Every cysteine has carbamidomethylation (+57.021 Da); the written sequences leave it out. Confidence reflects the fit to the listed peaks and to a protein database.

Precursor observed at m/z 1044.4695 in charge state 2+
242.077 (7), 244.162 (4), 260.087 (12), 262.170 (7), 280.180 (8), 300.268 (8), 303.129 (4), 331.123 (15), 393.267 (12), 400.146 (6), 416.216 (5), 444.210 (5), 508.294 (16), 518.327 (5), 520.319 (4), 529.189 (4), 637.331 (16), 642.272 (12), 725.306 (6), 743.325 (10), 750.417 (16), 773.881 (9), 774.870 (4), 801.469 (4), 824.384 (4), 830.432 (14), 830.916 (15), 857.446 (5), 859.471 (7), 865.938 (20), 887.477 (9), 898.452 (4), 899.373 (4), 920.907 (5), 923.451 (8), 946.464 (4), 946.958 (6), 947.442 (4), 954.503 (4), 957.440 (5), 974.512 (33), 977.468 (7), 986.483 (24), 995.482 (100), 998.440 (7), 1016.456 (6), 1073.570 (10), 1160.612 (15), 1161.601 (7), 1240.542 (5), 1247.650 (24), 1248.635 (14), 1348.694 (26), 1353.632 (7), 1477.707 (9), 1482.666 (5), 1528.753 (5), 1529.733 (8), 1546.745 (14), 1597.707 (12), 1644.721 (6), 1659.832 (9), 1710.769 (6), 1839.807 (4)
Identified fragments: y2 +EK[+4.0251] (280.180), y3 +L (393.267), y4 +D (508.294), y5 +E (637.331), y6 +I (750.417), y7 +H (887.477), y8 +S (974.512), y9 +V (1073.570), y10 +S (1160.612), y11 +S (1247.650), y12 +T (1348.694), y13 +E (1477.707), y14 +S[+79.9663] (1644.721), b3 +GSD (260.087), b4 +A (331.123), b5 +L (444.210), y2-H2O (262.170), y14-H3PO4 (1546.745), y14-H3PO4++ (773.881), y15-H3PO4 (1659.832), y15-H3PO4++ (830.432), y16-H3PO4++ (865.938), y17-H3PO4++ (923.451), b3-H2O (242.077), b7-H3PO4 (642.272), b8-H3PO4 (743.325), b11-H3PO4 (1016.456), b13-H3PO4 (1240.542), b14-H3PO4 (1353.632), b15-H3PO4 (1482.666), b16-H3PO4 (1597.707), b17-H3PO4 (1710.769), b18-H3PO4 (1839.807), a4 (303.129), a5 (416.216), p-H3PO4++ (995.482)
Potential peptides:
1) GSDALS[+79.9663]ETSSVSHIEDLEK[+4.0251] (0.98)
Mods: phosphorylation on S6 and a SILAC label on K19 | Calculated mass: 2086.9245 Da | Precursor mass error: -0.0 ppm | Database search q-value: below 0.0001 | Protein: Pyridoxal-dependent decarboxylase domain-containing protein 1 (PDXDC1, Q6P996) | Position in protein: 713-731

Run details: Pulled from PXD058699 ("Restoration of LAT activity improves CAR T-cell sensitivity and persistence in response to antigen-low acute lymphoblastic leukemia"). The sample under study is from Homo sapiens. Digestion: trypsin. The spectra come from Q Exactive HF-X, and fragmentation was by HCD.